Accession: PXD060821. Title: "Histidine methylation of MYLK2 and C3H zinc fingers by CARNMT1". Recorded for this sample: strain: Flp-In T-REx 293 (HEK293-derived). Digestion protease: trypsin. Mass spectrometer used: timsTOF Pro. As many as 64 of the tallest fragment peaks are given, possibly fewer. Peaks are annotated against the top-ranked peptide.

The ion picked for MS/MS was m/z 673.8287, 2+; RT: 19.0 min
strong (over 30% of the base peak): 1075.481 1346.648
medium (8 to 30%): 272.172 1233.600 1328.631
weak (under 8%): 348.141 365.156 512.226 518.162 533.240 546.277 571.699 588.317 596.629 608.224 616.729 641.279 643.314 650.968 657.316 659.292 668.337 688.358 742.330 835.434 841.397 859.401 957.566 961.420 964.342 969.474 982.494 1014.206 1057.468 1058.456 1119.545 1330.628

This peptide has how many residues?
11 residues in total.

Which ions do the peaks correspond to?
272.172 is y2 +PR; 688.358 is y6; 835.434 is y7 +F; 982.494 is y8 +F; 1119.545 is y9 +H; 1233.600 is y10 +N; 365.156 is b3 +(+42.01)-ANH; 512.226 is b4 +F; 659.292 is b5 +F; 859.401 is b7 +TV; 1075.481 is b9 +TD; 641.279 is b5-H2O; 742.330 is b6-H2O; 841.397 is b7-H2O; 1057.468 is b9-H2O; 1058.456 is b9-NH3; 1346.648 is precursor

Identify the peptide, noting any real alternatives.
1. (+42.01)-ANHFFTVTDPR, 85%